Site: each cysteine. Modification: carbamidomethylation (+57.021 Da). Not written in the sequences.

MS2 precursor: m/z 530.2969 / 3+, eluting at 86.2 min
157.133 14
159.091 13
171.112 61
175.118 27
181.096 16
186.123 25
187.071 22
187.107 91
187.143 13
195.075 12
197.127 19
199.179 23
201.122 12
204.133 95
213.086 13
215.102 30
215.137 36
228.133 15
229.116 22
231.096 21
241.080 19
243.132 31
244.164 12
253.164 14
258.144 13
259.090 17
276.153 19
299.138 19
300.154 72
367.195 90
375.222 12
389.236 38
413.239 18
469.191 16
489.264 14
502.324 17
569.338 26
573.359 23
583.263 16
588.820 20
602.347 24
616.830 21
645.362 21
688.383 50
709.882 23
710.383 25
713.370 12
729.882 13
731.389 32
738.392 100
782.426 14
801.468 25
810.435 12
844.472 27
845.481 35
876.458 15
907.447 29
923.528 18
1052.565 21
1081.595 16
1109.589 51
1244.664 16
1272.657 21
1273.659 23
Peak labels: 171.112 -> b2; 186.123 -> y2-18; 187.107 -> y2-17; 204.133 -> y2; 300.154 -> b3; 367.195 -> y3; 413.239 -> b4; 588.820 -> y10^2+; 645.362 -> y11^2+; 709.882 -> y12^2+; 710.383 -> y12^2+ M+1; 713.370 -> b13-17^2+; 729.882 -> y13-17^2+; 738.392 -> y13^2+; 907.447 -> y8
Interpretation: LGELLRPLNSEYGK (99%)
PTMs: none
Formula: C71H117N19O22
Error: +4.3 ppm
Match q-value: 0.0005

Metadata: The peptides come from proteins digested with trypsin. Spectra were acquired by HCD fragmentation; the instrument was Q Exactive.